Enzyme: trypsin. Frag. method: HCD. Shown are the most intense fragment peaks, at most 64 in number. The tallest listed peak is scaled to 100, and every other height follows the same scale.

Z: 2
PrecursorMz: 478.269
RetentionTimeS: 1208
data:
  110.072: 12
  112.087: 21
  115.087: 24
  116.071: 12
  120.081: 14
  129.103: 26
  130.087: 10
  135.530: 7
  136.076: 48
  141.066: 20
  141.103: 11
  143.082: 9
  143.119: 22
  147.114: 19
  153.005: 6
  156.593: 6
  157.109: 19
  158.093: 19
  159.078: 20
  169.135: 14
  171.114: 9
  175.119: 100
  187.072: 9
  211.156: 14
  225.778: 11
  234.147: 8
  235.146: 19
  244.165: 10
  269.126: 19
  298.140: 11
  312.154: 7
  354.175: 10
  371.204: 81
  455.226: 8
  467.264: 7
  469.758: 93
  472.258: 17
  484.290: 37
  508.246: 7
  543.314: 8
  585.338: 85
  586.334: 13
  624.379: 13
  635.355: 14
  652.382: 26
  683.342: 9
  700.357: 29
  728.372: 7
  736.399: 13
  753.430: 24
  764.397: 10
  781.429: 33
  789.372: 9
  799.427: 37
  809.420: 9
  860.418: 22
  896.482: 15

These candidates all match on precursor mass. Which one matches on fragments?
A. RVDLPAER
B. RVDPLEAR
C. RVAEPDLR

It is A, RVDLPAER. Matches among the b and y ions: 9 for A, 6 for B and 4 for C.

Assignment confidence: high, 99%
Ions assigned: y1 175.119 | y4 472.258 | y5 585.338 | y6 700.357 | y7 799.427 | b3 371.204 | b4 484.290 | b6 652.382 | b7 781.429 | y1-H2O 157.109 | y1-NH3 158.093 | y4-NH3 455.226 | y6-NH3 683.342 | b3-NH3 354.175 | b4-NH3 467.264 | b6-NH3 635.355 | b7-NH3 764.397 | a7 753.430 | precursor-NH3 2+ 469.758 | int PAE 298.140 | Imm-R-NH3 112.087